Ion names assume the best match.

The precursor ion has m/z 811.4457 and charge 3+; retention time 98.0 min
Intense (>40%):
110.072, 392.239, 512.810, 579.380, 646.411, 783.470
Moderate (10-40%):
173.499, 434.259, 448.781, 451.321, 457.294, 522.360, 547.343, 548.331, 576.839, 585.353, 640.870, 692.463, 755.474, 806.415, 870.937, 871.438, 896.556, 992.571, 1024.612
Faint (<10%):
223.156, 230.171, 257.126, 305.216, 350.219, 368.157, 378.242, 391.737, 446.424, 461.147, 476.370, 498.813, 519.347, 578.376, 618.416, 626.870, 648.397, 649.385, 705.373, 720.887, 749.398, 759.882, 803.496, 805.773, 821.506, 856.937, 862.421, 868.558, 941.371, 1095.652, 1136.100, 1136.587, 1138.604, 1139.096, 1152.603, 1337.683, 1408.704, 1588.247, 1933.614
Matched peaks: 110.072 is immonium H, 257.126 is int(QAG), 305.216 is whole tag, 350.219 is int(IVH), 392.239 is b4++, 434.259 is b1, 448.781 is b5++, 451.321 is y1, 461.147 is int(C(+57.02)GNQ(+0.98)), 512.810 is b6++, 519.347 is a2, 522.360 is y2, 547.343 is b2, 548.331 is b7++, 576.839 is b8++, 579.380 is y3, 618.416 is a3, 640.870 is b9++, 646.411 is b3, 692.463 is y4, 720.887 is b10++, 749.398 is b11++, 755.474 is a4, 783.470 is b4, 805.773 is parent-NH3+++, 806.415 is b12++, 821.506 is y5, 862.421 is b13-NH3++, 868.558 is a5, 870.937 is b13++, 871.438 is b13++ isotope, 896.556 is b5, 992.571 is y7, 1024.612 is b6, 1095.652 is b7, 1152.603 is y8, 1337.683 is y10
Likeliest peptide: (+304.21)-EIVHIQAGQC(+57.02)GNQ(+0.98)IGAK(+304.21) (prob. 50%) / (+304.21)-EIVHLQAGQC(+57.02)GNQ(+0.98)IGAK(+304.21) (prob. 50%)
These differ only by I and L, which have the same mass.
Observed mass: 2431.315 Da

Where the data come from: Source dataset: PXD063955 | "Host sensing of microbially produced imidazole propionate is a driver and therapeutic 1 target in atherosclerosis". The sample was obtained from Mus musculus. The digest was prepared with trypsin. Spectra were acquired by HCD fragmentation; the instrument was Orbitrap Fusion.